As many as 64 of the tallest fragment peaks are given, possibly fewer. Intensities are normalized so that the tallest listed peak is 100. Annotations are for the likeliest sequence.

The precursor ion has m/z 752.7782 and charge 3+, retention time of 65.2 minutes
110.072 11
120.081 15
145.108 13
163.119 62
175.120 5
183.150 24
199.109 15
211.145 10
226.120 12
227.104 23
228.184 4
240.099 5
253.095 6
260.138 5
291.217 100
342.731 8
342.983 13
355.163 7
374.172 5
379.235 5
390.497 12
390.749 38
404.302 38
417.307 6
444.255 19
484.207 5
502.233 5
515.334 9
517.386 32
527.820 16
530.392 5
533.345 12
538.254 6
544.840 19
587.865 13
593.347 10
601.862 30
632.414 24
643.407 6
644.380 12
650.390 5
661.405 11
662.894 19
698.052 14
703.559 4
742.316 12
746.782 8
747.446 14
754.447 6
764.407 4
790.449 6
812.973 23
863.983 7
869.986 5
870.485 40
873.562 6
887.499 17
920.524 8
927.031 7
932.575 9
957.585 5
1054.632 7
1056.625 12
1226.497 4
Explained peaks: 291.217 (y1), 404.302 (y2), 517.386 (y3), 632.414 (y4), 747.446 (y5), 957.585 (y7), 1054.632 (y8), 527.820 (y8(2+)), 662.894 (y10(2+)), 863.983 (y14(2+)), 920.524 (y15(2+)), 417.307 (b1), 530.392 (b2), 932.575 (b6), 544.840 (b7(2+)), 601.862 (b8(2+)), 650.390 (b9(2+)), 812.973 (b12(2+)), 870.485 (b13(2+)), 927.031 (b14(2+)), 593.347 (b8-NH3(2+)), 746.782 (p-H2O(3+)), 183.150 (internal-PI-CO), 211.145 (internal-PI), 538.254 (internal-PPIDD), 145.108 (cleaved tag)
Assignment: [+144.1021]-K[+144.1021]LLSSDRNPPIDDLIK[+144.1021] (very strong, 99%)
Modified residues: an iTRAQ 4-plex tag on the N-terminus, an iTRAQ 4-plex tag on K1 and an iTRAQ 4-plex tag on K16
Chemical formula: C92[13C]9H174N25[15N]3O29
Precursor mass error: -3.8 ppm
Bonds covered: 11 of 15
Measured neutral mass: 2255.313 Da

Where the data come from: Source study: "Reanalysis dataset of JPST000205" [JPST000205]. Origin (species): Homo sapiens. Recorded for this sample: strain: HCT116; material: cells; health: colorectal cancer; itraq mix: metastatic clone (116, 117) vs non-metastatic parent clone (114, 115). Cleavage enzyme: trypsin. Instrument = LTQ Orbitrap Velos.